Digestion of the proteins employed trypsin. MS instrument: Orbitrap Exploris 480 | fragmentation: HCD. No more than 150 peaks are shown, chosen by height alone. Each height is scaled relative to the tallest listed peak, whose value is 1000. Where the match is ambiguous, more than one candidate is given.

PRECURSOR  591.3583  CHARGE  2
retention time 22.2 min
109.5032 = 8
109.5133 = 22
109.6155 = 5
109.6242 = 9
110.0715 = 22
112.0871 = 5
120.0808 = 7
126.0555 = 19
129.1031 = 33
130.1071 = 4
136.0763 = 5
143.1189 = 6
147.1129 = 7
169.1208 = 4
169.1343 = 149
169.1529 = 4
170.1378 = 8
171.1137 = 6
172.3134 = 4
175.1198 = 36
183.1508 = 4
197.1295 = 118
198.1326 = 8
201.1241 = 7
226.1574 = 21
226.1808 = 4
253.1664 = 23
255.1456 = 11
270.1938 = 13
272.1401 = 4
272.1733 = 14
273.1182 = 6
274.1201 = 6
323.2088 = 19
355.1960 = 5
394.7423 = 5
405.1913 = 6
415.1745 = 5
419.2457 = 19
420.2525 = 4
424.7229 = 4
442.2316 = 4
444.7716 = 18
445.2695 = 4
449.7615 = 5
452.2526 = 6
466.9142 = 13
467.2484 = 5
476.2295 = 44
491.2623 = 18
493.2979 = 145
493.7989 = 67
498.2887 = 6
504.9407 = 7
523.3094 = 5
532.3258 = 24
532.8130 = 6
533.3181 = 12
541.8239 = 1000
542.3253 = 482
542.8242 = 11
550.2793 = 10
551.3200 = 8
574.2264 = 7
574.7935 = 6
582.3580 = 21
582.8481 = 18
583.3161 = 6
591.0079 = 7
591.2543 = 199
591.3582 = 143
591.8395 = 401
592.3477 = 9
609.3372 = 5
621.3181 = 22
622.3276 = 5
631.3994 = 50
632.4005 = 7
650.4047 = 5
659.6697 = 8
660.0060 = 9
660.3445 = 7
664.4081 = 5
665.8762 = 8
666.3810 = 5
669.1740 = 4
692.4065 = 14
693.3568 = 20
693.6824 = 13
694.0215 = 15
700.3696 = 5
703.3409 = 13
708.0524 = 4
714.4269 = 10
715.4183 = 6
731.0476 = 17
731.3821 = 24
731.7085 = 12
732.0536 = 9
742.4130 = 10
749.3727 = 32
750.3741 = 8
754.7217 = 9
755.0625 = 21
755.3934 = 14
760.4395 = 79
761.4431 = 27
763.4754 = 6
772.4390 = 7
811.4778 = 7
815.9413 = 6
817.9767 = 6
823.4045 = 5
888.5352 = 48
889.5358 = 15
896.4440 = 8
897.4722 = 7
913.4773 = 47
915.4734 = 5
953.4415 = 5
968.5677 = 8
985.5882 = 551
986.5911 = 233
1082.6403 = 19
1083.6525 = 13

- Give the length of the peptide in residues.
  Number of residues: 10.

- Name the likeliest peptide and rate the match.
  1) VPPKEVLFPR, 99%

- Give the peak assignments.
  - 112.0871: imm. R-NH3
- 120.0808: imm. F
- 169.1343: a2
- 170.1378: a2 13C
- 175.1198: y1
- 197.1295: b2
- 198.1326: b2 13C
- 226.1574: int PK
- 255.1456: y2-NH3
- 272.1733: y2
- 323.2088: int PPK
- 419.2457: y3
- 420.2525: y3 13C
- 444.7716: y7++
- 445.2695: y7++ 13C
- 452.2526: int PPKE
- 493.2979: y8++
- 493.7989: y8++ 13C
- 532.3258: y4
- 541.8239: y9++
- 542.3253: y9++ 13C
- 542.8242: y9++ 13C2
- 551.3200: b5
- 582.3580: prec-H2O++
- 582.8481: prec-NH3++
- 591.3582: prec++
- 631.3994: y5
- 632.4005: y5 13C
- 664.4081: int PPKEVL
- 714.4269: int PKEVLF
- 760.4395: y6
- 761.4431: y6 13C
- 763.4754: b7
- 888.5352: y7
- 889.5358: y7 13C
- 968.5677: y8-NH3
- 985.5882: y8
- 986.5911: y8 13C
- 1082.6403: y9
- 1083.6525: y9 13C